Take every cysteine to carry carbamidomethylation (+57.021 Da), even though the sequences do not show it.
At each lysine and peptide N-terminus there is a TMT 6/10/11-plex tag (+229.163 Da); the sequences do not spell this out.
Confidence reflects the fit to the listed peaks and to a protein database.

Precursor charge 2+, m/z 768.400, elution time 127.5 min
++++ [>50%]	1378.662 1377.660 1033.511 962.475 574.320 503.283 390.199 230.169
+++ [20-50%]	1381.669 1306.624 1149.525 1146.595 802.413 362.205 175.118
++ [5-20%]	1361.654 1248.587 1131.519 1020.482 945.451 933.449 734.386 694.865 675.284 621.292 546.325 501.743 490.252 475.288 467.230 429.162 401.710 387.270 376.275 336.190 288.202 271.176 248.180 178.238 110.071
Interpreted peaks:
y1 175.118
intact tag 230.169
y2-NH3 271.176
y2 288.202
a1 362.205
y3 387.270
b1 390.199
a2 475.288
b2 503.283
a3 546.325
b3 574.320
int PMMSEV 675.284
y6 734.386
b5 802.413
b6 933.449
y8-NH3 945.451
y8 962.475
b7 1020.482
y9 1033.511
b8-H2O 1131.519
y10 1146.595
b8 1149.525
b9 1248.587
Interpretation: CLAPMMSEVLR, 0.99
Modified residues: only the fixed ones
Molecular formula: C62[13C]4H115N16[15N]O18S3
Bond coverage: 9 of 10
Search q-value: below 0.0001
Protein: enoyl-CoA hydratase (HADHA, A0ABI7XMS2)
Position in protein: 550-560

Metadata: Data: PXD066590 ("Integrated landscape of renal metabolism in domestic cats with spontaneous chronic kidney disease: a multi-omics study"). This one is from Felis catus. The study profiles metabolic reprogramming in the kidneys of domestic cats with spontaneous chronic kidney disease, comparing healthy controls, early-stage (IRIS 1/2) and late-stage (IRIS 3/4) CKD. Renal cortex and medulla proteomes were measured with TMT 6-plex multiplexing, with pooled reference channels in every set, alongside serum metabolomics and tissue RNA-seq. The proteins had been digested by trypsin. Measured on Orbitrap Fusion Lumos.